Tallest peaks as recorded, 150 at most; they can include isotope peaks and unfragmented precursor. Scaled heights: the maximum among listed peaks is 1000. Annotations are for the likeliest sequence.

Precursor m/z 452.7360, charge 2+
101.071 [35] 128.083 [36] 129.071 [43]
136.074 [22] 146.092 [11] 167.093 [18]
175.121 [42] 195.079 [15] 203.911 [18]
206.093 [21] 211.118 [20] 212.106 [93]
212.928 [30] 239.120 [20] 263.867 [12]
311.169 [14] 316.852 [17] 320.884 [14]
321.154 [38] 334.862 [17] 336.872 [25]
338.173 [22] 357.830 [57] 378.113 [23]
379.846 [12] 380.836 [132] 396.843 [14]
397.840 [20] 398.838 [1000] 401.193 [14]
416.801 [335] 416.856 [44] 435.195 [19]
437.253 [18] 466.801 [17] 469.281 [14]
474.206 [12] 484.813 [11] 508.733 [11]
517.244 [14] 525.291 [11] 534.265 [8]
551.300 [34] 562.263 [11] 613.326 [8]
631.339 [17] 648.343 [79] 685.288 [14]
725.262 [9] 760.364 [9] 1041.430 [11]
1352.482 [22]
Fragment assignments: 175.121: y1; 437.253: y3; 551.300: y4; 648.343: y5; 321.154: y2-NH3; 534.265: y4-NH3; 101.071: a1; 136.074: imm. Y
Peptide call: QQPNVYR (fairly confident)
PTMs: none
Chemical formula: C39H61N13O12
Mass error: +1.3 ppm
Backbone bonds with an ion: 4 of 6
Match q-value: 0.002
Source protein: Tryptophan synthase beta chain (trpB, P06561)
Organism: Corynebacterium glutamicum

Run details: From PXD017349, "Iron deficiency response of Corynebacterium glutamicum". In terms of species, the sample is from Corynebacterium glutamicum ATCC 13032. Cells disrupted by bead beating; soluble proteins digested in solution with trypsin; ultrafiltered through a 10 kDa filter; nanoLC-MS/MS shotgun (DDA) and SWATH-MS on a TripleTOF 6600. Sample details: strain: ATCC 13032; genotype: wild type; material: cells; medium: glucose minimal medium; time: late exponential phase; treatment: regular iron; dose: 36 µM iron. Enzyme used for proteolysis: trypsin. MS instrument: TripleTOF 6600.